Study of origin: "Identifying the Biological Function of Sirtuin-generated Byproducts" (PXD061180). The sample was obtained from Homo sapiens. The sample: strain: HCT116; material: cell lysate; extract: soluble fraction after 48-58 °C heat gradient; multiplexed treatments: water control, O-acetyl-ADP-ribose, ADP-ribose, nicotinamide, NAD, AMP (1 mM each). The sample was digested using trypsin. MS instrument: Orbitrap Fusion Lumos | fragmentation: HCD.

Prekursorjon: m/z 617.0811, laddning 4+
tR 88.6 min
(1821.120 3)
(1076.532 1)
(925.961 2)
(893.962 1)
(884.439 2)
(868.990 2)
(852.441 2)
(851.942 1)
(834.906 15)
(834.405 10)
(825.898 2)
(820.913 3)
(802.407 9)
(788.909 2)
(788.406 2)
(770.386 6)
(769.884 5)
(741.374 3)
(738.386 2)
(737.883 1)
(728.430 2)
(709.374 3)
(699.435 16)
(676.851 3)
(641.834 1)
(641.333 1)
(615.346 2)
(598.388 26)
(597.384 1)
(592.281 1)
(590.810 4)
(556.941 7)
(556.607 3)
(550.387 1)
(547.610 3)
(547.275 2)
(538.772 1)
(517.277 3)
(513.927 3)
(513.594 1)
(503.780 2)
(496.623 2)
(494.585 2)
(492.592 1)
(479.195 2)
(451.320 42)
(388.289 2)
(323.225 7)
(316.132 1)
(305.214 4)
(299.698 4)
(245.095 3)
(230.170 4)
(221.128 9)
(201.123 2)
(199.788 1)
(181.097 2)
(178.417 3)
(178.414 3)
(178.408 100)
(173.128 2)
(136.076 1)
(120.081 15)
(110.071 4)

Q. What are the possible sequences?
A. (tmtpro)-PM(ox)AYIHFTAEGEVTFK(tmtpro)
How sure: fairly high

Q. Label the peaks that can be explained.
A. 451.32 y1, 598.39 y2, 299.70 y2^2, 699.44 y3, 517.28 b6^2, 590.81 b7^2, 641.33 b8^2, 676.85 b9^2, 741.37 b10^2, 769.88 b11^2, 834.41 b12^2, 110.07 Imm-H, 120.08 Imm-F, 136.08 Imm-Y, 305.21 cleaved tag, 641.83 b8^2 iso1, 770.39 b11^2 iso1, 834.91 b12^2 iso1

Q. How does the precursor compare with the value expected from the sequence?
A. theoretical_mz=617.0812; error=-0.2 ppm.

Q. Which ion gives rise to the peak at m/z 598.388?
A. m/z 598.388, ion y2, the last 2 residues (FK), charge 1+.